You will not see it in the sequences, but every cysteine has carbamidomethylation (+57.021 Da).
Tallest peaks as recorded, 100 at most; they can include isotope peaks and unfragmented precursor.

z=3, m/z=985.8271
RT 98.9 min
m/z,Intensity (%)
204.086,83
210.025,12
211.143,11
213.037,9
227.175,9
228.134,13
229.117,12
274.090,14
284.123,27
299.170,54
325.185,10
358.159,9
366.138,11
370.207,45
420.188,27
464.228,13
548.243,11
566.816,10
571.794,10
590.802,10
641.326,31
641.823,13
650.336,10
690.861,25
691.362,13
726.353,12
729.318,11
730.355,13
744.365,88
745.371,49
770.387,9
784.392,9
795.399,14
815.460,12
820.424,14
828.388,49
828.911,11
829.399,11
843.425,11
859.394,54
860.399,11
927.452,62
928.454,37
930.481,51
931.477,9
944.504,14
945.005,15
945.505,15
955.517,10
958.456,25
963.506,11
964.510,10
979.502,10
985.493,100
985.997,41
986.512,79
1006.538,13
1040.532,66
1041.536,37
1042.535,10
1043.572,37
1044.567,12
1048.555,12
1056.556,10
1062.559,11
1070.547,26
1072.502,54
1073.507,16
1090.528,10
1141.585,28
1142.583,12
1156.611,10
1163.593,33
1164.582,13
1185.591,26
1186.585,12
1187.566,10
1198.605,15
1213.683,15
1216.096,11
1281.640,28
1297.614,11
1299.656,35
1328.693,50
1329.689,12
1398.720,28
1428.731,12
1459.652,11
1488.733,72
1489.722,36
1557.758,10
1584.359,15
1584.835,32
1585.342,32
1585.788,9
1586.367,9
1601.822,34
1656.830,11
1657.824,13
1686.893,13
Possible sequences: {"REEEANVVLTGTVEEILNVDPVQHTY picked at isotope +1": "very likely"}
Modified residues: none; Explained intensity: 49%; Backbone bonds with an ion: 16 of 25; Source protein: Agrin (AGRN, O00468); Location: 39-64; Organism: Homo sapiens; Precursor neutral mass: 2954.459 Da (M+1 peak)
Fragment ions: 227.175 (internal IL), 228.134 (internal LN), 229.117 (internal VE), 325.185 (internal PVQ), 358.159 (internal VEE), 420.188 (y3), 464.228 (b8++), 548.243 (y4), 590.802 (b11-H2O++), 641.326 (b12-H2O++), 641.823 (b12-H2O++ 13C), 650.336 (b12++), 690.861 (b13-H2O++), 691.362 (b13-H2O++ 13C), 726.353 (y6-H2O), 729.318 (b6), 744.365 (y6), 745.371 (y6 13C), 828.388 (b7), 828.911 (b15++), 829.399 (b7 13C), 859.394 (y7), 860.399 (y7 13C), 927.452 (b8), 928.454 (b8 13C), 958.456 (y8), 979.502 (p-H2O+++), 985.493 (p+++), 1040.532 (b9), 1041.536 (b9 13C), 1042.535 (b9 13C2), 1048.555 (b19++), 1072.502 (y9), 1073.507 (y9 13C), 1141.585 (b10), 1142.583 (b10 13C), 1185.591 (y10), 1186.585 (y10 13C), 1198.605 (b11), 1281.640 (b12-H2O), 1299.656 (b12), 1398.720 (b13), 1656.830 (b15), 1657.824 (b15 13C)

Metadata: The sample material stems from Homo sapiens. Recorded for this sample: material: lung tissue; clinical group: lung adenocarcinoma tumor; method: nanoLC-MS/MS, Q Exactive Plus, data-dependent, label-free. Tandem mass spectra were obtained by HCD.